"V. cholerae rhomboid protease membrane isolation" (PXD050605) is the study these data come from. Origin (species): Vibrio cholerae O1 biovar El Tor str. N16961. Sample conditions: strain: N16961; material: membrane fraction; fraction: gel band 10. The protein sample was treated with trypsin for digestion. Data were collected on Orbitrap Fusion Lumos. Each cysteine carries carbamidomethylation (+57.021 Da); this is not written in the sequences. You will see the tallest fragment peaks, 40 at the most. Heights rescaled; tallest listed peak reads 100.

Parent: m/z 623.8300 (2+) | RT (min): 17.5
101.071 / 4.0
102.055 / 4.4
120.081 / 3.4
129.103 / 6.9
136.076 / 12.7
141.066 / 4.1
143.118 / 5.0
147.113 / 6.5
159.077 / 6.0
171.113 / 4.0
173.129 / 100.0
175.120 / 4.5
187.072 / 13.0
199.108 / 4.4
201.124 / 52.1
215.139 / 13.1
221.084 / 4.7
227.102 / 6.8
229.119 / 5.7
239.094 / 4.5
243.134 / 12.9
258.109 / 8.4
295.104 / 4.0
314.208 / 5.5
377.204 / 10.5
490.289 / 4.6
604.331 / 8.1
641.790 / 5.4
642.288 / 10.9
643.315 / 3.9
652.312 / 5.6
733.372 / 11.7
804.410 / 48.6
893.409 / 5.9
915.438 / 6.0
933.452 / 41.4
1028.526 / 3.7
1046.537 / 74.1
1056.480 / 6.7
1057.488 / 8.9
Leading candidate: TVLEAENLTEK
Estimated confidence: almost certain, 99%
Also possible: none
Formula: C53H91N13O21; Precursor mass error: +0.2 ppm; Protein: D-alanine--D-alanine ligase (ddl, Q9KM17); Protein positions: 246-256; Taxon: Vibrio cholerae; Precursor neutral mass: 1245.645 Da; Order not shown by the fragments: T1-V2, T9-E10
Annotation:
mz,ion
102.055,imm. E
129.103,y1-H2O
147.113,y1
173.129,a2
201.124,b2
215.139,int. LT
243.134,int. LE
314.208,b3
377.204,y3
490.289,y4
604.331,y5
733.372,y6
804.410,y7
915.438,y8-H2O
933.452,y8
1028.526,y9-H2O
1046.537,y9
Likely co-fragmented peptide: GEAVEVPEYSYTEHTR, 3+, precursor 622.95. Ions: y1 175.120, b2 187.072, b3 258.109, y5 643.315, y7 893.409, y8 1056.480